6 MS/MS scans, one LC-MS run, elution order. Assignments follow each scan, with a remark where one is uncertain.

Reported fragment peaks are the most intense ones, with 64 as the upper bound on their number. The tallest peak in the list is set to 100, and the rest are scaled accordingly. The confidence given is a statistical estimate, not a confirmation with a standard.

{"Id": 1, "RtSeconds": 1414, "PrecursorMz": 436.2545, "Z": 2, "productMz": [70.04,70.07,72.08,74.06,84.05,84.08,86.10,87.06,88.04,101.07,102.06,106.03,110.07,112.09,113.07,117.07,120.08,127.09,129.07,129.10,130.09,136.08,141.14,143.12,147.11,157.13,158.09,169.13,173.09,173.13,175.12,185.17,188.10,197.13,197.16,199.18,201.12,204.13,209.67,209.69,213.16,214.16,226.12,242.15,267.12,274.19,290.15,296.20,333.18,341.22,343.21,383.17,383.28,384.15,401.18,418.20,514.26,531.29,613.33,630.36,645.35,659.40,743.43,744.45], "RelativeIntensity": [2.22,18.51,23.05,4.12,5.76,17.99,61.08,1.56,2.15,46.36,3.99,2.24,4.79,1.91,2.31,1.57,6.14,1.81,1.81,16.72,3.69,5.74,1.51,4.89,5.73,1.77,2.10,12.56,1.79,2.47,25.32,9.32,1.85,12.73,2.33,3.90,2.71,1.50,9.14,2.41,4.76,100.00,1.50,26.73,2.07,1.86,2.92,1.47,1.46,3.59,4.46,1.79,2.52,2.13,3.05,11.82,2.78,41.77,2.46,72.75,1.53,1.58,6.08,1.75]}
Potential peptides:
1. QLVENLR: very low, 35%
Fragment ions: 175.12: y1, 531.29: y4, 630.36: y5, 743.43: y6, 242.15: b2, 341.22: b3, 158.09: y1-NH3, 514.26: y4-NH3, 613.33: y5-NH3, 101.07: a1, 214.16: a2, 185.17: int LV-CO, 213.16: int LV, 72.08: imm. V, 84.05: imm. E-H2O, 86.10: imm. L/I, 87.06: imm. N, 102.06: imm. E, 112.09: imm. R-NH3

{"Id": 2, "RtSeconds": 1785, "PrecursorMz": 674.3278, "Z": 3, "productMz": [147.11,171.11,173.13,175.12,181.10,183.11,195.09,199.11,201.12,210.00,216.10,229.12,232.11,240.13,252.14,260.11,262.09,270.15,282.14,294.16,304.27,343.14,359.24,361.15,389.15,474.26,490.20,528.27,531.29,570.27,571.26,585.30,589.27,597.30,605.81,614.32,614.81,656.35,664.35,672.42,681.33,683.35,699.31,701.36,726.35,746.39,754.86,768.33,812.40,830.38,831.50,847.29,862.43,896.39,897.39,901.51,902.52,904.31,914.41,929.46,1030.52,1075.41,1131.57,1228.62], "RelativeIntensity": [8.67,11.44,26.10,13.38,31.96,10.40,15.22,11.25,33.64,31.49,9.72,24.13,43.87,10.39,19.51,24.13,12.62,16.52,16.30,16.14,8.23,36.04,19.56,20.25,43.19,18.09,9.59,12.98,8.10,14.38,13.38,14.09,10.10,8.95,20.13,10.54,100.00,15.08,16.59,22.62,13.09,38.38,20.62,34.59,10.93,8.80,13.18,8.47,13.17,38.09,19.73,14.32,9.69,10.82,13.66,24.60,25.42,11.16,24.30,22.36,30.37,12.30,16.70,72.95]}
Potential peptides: no peptide assigned

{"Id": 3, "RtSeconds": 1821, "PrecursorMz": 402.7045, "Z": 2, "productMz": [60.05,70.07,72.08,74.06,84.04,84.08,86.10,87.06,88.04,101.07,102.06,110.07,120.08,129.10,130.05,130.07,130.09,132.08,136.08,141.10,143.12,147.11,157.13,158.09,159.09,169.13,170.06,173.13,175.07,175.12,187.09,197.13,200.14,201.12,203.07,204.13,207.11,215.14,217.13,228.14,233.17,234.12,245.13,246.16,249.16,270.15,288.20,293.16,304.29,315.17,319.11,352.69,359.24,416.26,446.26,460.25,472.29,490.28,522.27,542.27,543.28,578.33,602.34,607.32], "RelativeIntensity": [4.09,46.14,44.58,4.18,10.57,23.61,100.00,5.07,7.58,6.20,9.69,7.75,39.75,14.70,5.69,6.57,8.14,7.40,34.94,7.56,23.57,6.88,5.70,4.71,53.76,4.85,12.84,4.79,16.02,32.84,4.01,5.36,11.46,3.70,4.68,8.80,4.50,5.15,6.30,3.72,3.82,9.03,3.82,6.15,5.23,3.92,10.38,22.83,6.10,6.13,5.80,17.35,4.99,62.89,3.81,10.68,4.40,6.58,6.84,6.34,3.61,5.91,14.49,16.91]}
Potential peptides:
1. DSWGLAR: moderate, 80%
Fragment ions: 175.12: y1, 246.16: y2, 359.24: y3, 416.26: y4, 602.34: y5, 203.07: b2, 158.09: y1-NH3, 293.16: y5-NH3^2, 88.04: a1, 175.07: a2, 60.05: imm. S, 86.10: imm. L/I, 159.09: imm. W

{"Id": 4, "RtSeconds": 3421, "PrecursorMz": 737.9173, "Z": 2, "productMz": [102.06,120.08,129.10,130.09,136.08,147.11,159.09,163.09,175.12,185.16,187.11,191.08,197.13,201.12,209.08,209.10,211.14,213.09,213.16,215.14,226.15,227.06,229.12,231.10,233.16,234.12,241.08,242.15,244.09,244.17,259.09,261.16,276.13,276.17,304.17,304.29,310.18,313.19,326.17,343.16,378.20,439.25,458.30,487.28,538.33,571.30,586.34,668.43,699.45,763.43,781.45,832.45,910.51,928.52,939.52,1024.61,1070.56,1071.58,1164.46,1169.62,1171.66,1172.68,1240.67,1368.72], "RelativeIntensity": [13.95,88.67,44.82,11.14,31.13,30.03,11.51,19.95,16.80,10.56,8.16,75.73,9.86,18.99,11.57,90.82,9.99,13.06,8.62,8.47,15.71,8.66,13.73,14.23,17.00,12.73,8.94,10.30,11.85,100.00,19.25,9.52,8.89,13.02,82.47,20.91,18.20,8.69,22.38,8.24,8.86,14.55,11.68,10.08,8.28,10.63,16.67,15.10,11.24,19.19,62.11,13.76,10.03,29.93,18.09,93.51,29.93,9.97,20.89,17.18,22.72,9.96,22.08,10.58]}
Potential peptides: no confident match

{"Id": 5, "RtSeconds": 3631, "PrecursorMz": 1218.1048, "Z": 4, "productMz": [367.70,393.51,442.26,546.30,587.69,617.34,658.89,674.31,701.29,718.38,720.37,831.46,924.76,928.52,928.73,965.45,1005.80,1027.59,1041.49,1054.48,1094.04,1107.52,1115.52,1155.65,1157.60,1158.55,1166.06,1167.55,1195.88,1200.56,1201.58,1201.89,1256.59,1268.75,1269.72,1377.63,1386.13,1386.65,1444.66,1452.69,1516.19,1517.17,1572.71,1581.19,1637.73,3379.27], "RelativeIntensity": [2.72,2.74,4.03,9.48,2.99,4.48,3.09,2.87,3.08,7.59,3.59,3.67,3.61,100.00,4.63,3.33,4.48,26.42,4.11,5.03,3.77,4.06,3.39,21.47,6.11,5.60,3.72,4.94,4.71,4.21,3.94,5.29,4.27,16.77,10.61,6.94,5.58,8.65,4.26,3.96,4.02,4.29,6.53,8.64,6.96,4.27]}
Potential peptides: unassigned

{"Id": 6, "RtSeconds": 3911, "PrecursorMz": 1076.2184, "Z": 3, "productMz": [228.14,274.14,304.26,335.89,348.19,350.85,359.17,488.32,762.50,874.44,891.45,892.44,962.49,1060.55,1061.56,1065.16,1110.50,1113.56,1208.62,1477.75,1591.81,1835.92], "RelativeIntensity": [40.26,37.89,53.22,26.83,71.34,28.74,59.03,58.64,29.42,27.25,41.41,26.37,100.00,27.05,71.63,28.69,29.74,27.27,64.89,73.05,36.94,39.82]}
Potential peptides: none found

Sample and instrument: Source organism: Toxoplasma gondii GT1. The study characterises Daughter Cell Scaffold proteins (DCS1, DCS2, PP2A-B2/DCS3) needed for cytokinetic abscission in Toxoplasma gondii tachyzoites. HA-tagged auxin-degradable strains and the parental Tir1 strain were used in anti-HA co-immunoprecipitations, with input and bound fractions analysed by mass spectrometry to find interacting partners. The sample: material: tachyzoites. Digestion enzyme: trypsin. The measurements were made on Q Exactive.